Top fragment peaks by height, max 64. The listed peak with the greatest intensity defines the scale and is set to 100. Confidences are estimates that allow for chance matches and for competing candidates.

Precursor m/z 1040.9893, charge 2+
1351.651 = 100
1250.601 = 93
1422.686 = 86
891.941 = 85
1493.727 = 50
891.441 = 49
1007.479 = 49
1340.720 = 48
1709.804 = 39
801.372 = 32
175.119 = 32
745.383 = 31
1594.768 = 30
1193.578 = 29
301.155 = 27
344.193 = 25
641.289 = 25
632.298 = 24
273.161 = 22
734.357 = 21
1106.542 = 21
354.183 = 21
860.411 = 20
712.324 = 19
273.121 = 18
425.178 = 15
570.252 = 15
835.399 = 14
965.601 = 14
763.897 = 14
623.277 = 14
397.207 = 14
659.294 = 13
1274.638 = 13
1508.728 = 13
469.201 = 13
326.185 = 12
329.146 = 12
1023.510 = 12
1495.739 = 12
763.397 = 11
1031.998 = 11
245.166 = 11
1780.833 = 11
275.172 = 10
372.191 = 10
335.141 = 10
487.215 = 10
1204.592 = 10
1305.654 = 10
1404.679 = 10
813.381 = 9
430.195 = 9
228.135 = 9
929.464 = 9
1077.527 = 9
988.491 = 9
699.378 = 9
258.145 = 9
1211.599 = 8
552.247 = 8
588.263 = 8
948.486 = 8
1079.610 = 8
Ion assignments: 1351.651 y12, 1250.601 y11, 1422.686 y13, 1493.727 y14, 1007.479 y8, 1709.804 y16, 175.119 y1, 745.383 y6, 1594.768 y15, 1193.578 y10, 344.193 a5, 641.289 b8-H2O, 632.298 y5, 1106.542 y9, 860.411 y7, 712.324 b9-H2O, 273.121 b4, 570.252 b7-H2O, 659.294 b8, 469.201 b6-H2O, 329.146 GGVD internal, 1031.998 parent-H2O(2+), 372.191 b5, 487.215 b6, 1404.679 y13-H2O, 813.381 b10-H2O, 228.135 NL internal, 588.263 b7
Plausible peptides:
* GTGGVDTAATGSVFDIS[+27.9949]NLDR [0.85]
* something else [0.15]
PTMs: formylation on S17
Chemical formula: C86H137N25O35
Precursor error: -3.3 ppm
Explained intensity: 57%
Bonds covered: 14 of 20
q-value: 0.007
Protein: Creatine kinase U-type, mitochondrial (Ckmt1, P30275)
Taxon: Mus musculus
Measured neutral mass: 2079.964 Da
Order not fixed by the main ion series: G1-G4, S17-D20

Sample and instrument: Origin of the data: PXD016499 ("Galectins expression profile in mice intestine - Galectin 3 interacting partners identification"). Sample source (organism): Mus musculus. Experimental condition: strain: C57BL/6; material: jejunum enterocytes. The protease used was trypsin. Fragmented by HCD.